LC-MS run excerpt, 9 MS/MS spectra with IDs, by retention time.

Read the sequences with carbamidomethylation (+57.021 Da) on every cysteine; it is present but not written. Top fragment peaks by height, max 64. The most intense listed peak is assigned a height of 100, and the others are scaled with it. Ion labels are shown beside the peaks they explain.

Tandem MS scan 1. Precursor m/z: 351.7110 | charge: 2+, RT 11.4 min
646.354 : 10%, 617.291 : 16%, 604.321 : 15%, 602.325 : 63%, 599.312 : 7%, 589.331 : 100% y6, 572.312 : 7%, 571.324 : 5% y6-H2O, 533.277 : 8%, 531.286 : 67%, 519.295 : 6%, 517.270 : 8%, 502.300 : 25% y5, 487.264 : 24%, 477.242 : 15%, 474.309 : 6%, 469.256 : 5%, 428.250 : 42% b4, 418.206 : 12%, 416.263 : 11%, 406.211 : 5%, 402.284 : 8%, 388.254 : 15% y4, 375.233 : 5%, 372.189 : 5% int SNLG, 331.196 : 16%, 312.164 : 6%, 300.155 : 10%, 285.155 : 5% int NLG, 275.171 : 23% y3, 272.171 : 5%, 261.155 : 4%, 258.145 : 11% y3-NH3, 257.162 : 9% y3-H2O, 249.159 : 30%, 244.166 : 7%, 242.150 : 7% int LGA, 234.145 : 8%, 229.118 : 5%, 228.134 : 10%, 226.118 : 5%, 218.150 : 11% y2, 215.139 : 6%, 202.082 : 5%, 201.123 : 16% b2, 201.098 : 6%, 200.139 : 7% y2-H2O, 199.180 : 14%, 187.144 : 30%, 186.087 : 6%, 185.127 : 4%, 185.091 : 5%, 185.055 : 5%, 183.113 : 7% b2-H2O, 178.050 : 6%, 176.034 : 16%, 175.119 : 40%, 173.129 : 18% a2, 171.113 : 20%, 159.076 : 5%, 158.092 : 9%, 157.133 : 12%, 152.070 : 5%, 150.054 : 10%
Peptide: LSNLGAK, near certain, 99%

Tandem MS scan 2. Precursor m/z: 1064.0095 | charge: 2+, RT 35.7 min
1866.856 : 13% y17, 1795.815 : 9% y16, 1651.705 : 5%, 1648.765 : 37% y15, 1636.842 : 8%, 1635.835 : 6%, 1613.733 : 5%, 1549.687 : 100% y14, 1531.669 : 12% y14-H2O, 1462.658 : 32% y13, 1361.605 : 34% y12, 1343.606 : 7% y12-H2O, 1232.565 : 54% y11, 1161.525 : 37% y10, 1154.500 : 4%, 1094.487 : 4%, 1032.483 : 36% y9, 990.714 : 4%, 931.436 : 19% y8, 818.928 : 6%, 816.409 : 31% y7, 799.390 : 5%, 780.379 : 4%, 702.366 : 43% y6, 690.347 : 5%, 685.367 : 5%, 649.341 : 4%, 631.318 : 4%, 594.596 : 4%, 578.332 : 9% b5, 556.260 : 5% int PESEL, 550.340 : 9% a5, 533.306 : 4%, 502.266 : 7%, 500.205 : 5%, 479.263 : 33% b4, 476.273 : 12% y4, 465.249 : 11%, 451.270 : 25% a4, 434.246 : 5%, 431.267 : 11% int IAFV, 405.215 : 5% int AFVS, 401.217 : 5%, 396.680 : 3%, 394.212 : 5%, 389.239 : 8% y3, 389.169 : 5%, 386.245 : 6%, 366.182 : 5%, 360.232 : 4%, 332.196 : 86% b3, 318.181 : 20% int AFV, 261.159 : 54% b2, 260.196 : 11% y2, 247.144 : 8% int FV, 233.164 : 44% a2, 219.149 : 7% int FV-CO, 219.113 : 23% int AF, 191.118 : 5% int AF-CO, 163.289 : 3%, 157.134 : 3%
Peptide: FIAFVSTEAETDNPESELK, near certain, 99%

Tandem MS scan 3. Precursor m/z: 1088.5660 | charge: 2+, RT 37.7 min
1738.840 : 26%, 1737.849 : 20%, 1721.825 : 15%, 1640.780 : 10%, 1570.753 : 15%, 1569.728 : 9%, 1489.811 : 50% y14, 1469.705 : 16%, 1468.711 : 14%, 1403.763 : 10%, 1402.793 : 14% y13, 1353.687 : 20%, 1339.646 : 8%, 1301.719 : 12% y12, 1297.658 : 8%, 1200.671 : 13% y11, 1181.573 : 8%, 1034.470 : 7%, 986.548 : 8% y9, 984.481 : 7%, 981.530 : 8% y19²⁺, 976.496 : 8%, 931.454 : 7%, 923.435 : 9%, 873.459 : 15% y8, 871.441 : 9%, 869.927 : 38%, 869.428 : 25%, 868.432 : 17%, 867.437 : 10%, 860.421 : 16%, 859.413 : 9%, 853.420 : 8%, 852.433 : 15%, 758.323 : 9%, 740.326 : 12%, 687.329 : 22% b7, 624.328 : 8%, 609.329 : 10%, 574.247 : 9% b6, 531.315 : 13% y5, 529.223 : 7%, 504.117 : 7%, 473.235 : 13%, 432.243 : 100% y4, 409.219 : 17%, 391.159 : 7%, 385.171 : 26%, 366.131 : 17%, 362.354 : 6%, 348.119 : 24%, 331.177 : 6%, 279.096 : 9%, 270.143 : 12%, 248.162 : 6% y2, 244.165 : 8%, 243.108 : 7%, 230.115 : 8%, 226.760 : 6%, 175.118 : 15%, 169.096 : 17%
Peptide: VDTGSNISTTLTLNDIVPSTK, near certain, 99%

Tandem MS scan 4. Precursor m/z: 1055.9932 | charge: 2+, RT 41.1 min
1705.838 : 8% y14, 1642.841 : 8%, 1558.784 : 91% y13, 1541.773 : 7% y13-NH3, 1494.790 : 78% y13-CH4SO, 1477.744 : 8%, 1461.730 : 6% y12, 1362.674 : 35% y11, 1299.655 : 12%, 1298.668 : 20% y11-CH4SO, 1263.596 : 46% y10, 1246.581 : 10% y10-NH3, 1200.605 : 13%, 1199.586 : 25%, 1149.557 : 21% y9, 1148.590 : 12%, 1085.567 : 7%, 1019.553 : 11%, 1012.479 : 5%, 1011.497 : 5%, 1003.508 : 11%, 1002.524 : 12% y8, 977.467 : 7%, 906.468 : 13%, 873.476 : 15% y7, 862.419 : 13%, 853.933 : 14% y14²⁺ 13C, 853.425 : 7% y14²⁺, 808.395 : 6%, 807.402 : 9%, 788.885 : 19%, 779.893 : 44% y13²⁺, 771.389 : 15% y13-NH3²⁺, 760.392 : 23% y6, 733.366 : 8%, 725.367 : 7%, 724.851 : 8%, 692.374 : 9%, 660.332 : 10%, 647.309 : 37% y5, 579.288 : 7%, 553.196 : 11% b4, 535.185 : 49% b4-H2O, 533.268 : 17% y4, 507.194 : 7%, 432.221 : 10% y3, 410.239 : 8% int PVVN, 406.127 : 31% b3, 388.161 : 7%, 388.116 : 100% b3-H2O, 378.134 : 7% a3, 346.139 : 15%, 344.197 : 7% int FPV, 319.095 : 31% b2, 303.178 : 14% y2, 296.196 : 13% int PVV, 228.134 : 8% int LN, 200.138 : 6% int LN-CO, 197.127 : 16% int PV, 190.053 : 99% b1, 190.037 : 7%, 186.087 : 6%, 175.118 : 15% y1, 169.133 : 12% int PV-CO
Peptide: [Acetyl]-M[Oxidation]ESFPVVNM[Oxidation]ELLNTEQR, near certain, 99%

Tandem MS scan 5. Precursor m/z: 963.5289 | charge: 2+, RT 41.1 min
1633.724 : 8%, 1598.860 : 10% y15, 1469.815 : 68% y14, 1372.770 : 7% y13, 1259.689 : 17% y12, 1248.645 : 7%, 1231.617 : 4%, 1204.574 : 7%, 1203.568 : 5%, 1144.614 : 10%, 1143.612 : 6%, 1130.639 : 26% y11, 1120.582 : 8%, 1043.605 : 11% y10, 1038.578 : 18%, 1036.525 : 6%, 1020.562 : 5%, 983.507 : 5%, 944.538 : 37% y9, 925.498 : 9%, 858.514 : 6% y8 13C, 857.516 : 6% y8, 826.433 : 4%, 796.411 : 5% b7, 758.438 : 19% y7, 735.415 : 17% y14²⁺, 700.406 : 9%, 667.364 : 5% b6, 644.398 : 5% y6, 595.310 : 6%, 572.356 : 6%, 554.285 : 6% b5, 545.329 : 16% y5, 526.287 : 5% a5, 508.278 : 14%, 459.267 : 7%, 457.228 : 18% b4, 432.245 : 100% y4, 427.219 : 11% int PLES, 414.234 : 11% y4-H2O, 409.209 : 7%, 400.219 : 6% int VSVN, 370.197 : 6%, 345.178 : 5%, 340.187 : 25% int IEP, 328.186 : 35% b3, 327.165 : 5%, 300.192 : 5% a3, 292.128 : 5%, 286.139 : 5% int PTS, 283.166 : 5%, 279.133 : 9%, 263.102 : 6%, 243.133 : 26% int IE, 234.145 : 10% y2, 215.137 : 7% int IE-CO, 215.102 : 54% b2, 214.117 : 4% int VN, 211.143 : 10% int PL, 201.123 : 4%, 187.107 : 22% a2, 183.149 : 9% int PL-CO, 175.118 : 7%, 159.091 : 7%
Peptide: DVIEPLESVSVNVIPTSK, near certain, 99%

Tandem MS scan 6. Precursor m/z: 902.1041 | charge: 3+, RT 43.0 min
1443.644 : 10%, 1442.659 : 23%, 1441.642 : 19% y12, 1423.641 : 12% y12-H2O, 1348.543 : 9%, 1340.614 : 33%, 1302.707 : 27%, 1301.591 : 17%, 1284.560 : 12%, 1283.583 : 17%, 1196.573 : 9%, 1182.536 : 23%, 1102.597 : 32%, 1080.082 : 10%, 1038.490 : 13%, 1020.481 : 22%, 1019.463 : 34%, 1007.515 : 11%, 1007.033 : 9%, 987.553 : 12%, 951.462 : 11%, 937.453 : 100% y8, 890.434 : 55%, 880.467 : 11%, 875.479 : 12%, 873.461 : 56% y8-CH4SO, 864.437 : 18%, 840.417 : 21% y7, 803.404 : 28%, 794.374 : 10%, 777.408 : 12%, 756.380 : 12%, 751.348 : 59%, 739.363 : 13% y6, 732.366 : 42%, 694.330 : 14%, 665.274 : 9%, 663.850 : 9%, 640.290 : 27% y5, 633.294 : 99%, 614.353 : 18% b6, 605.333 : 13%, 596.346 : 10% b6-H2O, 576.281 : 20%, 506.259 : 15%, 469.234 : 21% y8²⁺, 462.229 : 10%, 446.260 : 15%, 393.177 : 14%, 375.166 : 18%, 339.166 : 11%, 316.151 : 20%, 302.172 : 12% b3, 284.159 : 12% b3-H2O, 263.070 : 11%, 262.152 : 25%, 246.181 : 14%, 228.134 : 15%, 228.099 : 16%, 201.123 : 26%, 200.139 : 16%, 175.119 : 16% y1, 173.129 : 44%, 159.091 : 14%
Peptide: TSLVNVIATGGYSEDM[Oxidation]IPTVGFNM[Oxidation]R, very likely, 90%

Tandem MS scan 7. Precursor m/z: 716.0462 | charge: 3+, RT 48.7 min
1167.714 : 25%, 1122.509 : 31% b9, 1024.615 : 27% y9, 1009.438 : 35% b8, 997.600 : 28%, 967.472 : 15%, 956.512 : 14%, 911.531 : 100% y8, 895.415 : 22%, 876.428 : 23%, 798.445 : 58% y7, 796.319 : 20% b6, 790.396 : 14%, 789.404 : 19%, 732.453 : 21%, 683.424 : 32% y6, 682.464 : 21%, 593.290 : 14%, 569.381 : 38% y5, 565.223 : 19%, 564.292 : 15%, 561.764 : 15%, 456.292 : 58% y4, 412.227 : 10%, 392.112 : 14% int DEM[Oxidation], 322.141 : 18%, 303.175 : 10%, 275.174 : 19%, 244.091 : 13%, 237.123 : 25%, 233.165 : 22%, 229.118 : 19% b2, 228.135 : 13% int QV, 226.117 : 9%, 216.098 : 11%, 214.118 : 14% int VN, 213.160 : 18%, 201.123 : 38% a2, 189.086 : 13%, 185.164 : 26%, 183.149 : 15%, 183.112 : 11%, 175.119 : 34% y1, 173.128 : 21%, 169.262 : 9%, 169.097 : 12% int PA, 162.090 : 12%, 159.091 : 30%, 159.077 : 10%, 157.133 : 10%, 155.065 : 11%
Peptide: IDEM[Oxidation]YQVNLILDNLPAIR, near certain, 99%

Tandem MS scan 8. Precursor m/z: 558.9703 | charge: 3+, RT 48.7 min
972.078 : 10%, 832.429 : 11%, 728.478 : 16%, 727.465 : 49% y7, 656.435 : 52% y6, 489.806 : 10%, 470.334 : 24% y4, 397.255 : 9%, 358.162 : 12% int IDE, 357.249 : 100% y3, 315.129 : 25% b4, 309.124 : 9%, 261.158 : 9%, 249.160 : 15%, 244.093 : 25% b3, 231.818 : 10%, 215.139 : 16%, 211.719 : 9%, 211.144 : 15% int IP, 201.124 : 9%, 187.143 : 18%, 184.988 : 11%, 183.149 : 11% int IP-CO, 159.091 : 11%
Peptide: GADAYIDELASVIPIK, very likely, 90%

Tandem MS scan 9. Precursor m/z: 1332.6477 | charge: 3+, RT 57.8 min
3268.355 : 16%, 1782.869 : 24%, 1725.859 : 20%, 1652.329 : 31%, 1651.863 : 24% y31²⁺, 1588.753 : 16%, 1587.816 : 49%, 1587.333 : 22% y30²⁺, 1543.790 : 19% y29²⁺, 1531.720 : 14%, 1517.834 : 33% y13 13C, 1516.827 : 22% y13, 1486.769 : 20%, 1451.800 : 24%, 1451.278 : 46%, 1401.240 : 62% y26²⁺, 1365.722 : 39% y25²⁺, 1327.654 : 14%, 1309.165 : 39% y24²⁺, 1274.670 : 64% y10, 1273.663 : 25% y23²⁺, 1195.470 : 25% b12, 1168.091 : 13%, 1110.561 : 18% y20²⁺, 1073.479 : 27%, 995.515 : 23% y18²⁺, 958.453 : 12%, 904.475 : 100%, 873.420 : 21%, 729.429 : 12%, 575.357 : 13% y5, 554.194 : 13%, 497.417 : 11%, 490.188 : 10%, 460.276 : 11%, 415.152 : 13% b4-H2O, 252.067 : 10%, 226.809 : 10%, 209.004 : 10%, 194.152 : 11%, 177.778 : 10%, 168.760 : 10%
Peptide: TDSEGGFESDAVAIANVLETSSAEVGGKPYYYLSVLTR, very likely, 90%

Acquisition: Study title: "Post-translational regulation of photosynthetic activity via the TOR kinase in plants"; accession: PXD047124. Derived from Nicotiana benthamiana. Peptides were generated by digestion with trypsin. Instrument and fragmentation method: Q Exactive, HCD.